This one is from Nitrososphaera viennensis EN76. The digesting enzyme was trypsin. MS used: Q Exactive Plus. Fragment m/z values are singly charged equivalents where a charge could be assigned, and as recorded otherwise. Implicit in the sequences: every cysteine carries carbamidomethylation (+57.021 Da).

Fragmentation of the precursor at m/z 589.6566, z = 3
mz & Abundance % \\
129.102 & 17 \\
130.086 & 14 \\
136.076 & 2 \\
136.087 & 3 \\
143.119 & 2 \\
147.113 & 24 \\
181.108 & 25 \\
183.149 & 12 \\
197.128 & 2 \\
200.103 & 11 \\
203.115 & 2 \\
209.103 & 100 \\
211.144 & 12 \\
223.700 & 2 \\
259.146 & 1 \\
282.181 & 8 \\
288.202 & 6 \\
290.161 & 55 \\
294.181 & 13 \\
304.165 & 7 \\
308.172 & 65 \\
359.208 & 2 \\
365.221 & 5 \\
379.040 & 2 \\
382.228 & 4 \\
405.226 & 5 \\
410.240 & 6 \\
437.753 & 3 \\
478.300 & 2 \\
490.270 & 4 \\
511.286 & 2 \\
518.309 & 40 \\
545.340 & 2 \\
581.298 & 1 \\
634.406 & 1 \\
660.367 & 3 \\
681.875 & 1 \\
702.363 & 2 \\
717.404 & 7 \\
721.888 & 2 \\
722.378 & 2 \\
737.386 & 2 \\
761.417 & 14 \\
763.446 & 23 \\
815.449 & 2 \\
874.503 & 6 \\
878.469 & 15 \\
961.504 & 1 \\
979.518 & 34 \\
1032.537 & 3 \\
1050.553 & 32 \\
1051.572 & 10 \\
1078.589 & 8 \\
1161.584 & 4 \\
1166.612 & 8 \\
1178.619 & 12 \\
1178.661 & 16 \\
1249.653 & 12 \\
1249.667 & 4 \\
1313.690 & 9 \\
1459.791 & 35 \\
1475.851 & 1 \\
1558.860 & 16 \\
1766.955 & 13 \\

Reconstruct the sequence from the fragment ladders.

Charge 3+ and m/z 589.6566 put the neutral mass of the precursor at 1765.948 Da.

From a start of water plus a proton (19.018), the y ions read from the C-terminal end:
y1 147.113: +128.095 = K
y2 294.181: +147.068 = F
y3 365.221: +71.040 = A
y4 478.300: +113.079 = L/I
y5 634.406: +156.106 = R
y6 763.446: +129.040 = E
y7 878.469: +115.023 = D
y8 979.518: +101.049 = T
y9 1050.553: +71.035 = A
y10 1178.619: +128.066 = Q
y11 1249.653: +71.034 = A
y13 1459.791: +210.138 = possibly L/I + P
y14 1558.860: +99.069 = V
Gap from the last y ion to MH+: 208.10 = possibly A + H

b series | from N-terminus | start H+ (1.007):
b2 209.103: +208.096 = possibly A + H
b3 308.172: +99.069 = V
b4 405.226: +97.054 = P
b5 518.309: +113.083 = L/I
b7 717.404: +199.095 = possibly A + Q

The steps fix [208.096]VPLAQATDERLAFK, where a mass stands for residues that they leave open. I and L are not distinguished.

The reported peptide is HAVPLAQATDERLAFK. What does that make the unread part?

208.096: HA, 208.096 by calculation
The whole peptide comes to 1765.948 Da, against 1765.948 measured.

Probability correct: 0.99
Fragment matches: 209.103: b2, 308.172: b3, 290.161: b3-H2O, 518.309: b5, 1459.791: y13, 979.518: y8, 1050.553: y9, 181.108: a2, 147.113: y1, 763.446: y6, 129.102: y1-H2O, 1558.860: y14, 878.469: y7, 130.086: y1-NH3, 294.181: y2, 1766.955: parent, 183.149: internal PL-CO, 211.144: internal PL, 1178.619: y10, 1249.653: y11, 200.103: internal AQ, 282.181: internal PLA, 717.404: b7, 410.240: internal PLAQ, 405.226: b4, 365.221: y3, 1161.584: y10-NH3, 382.228: y6^2, 490.270: y8^2, 1032.537: y9-H2O, 721.888: y13-NH3^2, 815.449: y15^2, 203.115: b4^2, 197.128: internal VP, 478.300: y4, 359.208: b7^2, 737.386: b14^2, 681.875: y12^2, 634.406: y5, 581.298: y10-NH3^2, 961.504: y8-H2O